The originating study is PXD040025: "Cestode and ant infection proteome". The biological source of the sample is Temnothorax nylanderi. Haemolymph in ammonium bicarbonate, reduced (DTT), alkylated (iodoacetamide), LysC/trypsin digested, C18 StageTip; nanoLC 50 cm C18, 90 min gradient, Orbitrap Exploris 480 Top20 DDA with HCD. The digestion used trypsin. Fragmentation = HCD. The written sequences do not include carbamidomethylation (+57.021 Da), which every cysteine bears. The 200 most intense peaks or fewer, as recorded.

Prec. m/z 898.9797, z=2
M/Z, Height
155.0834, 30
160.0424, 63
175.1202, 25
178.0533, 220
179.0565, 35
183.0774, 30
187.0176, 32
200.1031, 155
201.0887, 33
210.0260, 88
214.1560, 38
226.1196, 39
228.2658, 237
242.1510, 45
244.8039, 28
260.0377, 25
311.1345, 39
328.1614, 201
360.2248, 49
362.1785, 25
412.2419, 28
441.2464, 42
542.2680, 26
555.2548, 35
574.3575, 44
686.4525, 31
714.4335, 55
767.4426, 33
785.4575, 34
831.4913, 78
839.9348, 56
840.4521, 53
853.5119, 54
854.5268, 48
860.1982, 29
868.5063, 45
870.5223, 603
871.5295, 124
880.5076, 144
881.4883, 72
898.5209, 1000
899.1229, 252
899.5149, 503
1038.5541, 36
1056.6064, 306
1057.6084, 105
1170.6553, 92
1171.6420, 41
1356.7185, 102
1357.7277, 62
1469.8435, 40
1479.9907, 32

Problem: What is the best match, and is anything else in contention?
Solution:
#1 AQQLDANPQGSLTLNVK 99%

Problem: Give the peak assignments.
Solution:
183.0774	b2-NH3
200.1031	b2
311.1345	b3-NH3
328.1614	b3
360.2248	y3
441.2464	b4
574.3575	y5
831.4913	y8
1056.6064	y10
1057.6084	y10 iso1
1170.6553	y11
1356.7185	y13
1357.7277	y13 iso1